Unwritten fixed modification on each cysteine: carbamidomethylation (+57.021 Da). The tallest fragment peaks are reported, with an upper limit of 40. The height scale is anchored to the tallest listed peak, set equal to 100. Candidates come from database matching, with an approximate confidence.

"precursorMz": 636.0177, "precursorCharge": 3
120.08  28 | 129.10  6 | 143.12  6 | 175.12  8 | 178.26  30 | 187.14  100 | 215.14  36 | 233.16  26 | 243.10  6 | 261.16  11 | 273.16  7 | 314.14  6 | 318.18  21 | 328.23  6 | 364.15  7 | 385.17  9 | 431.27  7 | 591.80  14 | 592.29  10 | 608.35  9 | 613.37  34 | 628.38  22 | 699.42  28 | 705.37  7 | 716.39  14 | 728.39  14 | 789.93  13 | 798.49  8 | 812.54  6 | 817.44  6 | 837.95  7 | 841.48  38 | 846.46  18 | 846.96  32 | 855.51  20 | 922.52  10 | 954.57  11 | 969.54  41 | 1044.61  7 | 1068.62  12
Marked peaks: y1 +R 175.12, y5 628.38, y6 +A 699.42, y7 +V 798.49, y8 +G 855.51, y9 +N 969.54, y10 +V 1068.62, y11++ +F 608.35, y13++ +DT 716.39, y14++ +F 789.93, y15++ +L 846.46, b2 +TI 215.14, b3 +L 328.23, y15-NH3++ 837.95, a2 187.14, internal-LF-CO 233.16, internal-LF 261.16, internal-FDT 364.15, imm. F 120.08, y15++ iso1 846.96
Best candidate: TILFDTFVNGVAPVEKR
Conf.: very strong
PTMs: none | Monoisotopic mass: 1905.0360 Da | Precursor mass error: -2.5 ppm | Matched intensity: 64% | Backbone bonds with an ion: 11 of 16 | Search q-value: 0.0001 | Species: Mus musculus | Measured neutral mass: 1905.031 Da | Order not fixed by the main ion series: T1-I2, D5-T6, P13-K16
Another precursor seems to contribute: GLFIIDPNGVVK (2+, m/z 636.37): b3 318.18, b4 431.27, y6 613.37, y7 728.39, y8 841.48, y9 954.57

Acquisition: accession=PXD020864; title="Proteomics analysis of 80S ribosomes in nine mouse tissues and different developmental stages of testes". The sample was obtained from Mus musculus. Conditions of this sample: material: liver; time: adult; extract: 80S ribosome (monosome) proteins. Protease for the digest: trypsin. Mass spectrometer: Orbitrap Fusion Lumos. Fragmentation method: HCD.